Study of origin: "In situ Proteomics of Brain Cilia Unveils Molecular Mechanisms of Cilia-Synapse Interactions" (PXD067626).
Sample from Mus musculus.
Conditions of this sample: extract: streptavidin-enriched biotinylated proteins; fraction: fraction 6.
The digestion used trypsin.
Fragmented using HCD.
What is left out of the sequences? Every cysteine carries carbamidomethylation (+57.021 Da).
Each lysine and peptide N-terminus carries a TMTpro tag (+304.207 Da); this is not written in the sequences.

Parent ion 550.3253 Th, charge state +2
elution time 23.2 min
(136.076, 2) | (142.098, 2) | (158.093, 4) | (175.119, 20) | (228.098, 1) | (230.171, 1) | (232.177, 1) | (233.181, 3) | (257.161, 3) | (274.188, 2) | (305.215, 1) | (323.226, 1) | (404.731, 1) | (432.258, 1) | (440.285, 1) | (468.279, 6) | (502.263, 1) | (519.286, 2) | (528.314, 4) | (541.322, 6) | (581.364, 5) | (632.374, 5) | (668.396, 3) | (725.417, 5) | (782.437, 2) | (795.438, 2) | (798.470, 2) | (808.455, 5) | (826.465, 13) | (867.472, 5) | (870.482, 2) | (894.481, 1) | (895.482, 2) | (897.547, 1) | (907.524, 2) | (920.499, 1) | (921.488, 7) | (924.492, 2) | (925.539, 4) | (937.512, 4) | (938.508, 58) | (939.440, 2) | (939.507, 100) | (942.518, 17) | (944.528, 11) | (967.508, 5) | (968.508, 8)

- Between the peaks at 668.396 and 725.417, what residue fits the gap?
  The gap comes to 57.021. The residue that fits is glycine (G), residue mass 57.021.

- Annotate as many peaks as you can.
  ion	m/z
y1 +R	175.119
y2 +V	274.188
y4 +GT	432.258
y5 +S	519.286
y6 +I	632.374
b1 +Y	468.279
b2 +I	581.364
b3 +S	668.396
b4 +G	725.417
b5 +T	826.465
b6 +V	925.539
y1-NH3	158.093
y2-NH3	257.161
y5-NH3	502.263
b5-H2O	808.455
b6-H2O	907.524
a1	440.285
a5	798.470
precursor-H2O^2	541.322
immonium Y	136.076
cleaved tag	305.215

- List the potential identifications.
  YISGTVR
Match confidence: 99%

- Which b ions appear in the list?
  b1, b2, b3, b4, b5 and b6.

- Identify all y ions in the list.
  y1, y2, y4, y5 and y6.